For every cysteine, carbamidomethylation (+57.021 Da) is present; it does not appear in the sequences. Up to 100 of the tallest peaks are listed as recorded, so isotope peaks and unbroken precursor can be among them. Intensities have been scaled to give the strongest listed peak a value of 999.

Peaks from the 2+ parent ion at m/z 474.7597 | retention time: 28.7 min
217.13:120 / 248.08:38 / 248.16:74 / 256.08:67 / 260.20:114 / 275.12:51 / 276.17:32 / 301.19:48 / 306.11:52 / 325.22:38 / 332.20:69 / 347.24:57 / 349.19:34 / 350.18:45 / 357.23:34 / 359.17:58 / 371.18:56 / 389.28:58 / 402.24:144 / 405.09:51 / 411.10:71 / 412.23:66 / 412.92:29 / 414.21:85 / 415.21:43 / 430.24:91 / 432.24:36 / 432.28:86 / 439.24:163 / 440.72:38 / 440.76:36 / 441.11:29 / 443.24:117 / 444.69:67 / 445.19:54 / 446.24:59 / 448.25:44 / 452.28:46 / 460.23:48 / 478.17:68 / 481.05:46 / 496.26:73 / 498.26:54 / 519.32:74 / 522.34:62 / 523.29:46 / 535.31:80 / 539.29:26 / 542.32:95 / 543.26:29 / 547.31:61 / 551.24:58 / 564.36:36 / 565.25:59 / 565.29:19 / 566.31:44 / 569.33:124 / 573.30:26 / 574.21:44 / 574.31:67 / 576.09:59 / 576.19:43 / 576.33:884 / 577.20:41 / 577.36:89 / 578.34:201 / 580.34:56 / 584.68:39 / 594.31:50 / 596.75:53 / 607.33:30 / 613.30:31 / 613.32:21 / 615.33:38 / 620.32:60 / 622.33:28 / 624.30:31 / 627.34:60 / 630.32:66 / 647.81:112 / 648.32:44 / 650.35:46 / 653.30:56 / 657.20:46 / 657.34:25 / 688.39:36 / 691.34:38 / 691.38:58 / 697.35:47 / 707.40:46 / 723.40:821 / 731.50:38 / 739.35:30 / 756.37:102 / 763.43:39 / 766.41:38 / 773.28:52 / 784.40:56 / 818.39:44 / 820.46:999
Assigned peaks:
y4: 432.28
y5 +S: 519.32
y6 +G: 576.33
y7 +F: 723.40
y8 +P: 820.46
y9 2+ +G: 439.24
y9-H2O 2+: 430.24
b9-H2O: 784.40
internal GPFG: 359.17
internal PFGSAL: 573.30
Interpretation: AGPFGSALTK
Certainty: firm
Other contenders: -
PTMs: none; Organism: Caulobacter vibrioides; Observed mass: 947.505 Da; Order taken from the database: A7-K10

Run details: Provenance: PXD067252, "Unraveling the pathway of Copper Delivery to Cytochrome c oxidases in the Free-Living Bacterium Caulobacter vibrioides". This one is from Caulobacter vibrioides NA1000. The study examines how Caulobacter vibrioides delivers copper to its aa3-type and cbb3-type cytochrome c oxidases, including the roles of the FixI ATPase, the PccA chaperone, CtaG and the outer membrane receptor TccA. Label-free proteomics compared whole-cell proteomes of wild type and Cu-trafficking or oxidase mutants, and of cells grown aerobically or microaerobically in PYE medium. Sample conditions: strain: NA1000; material: whole cells. Digestion was done with trypsin. Instrument: timsTOF Pro.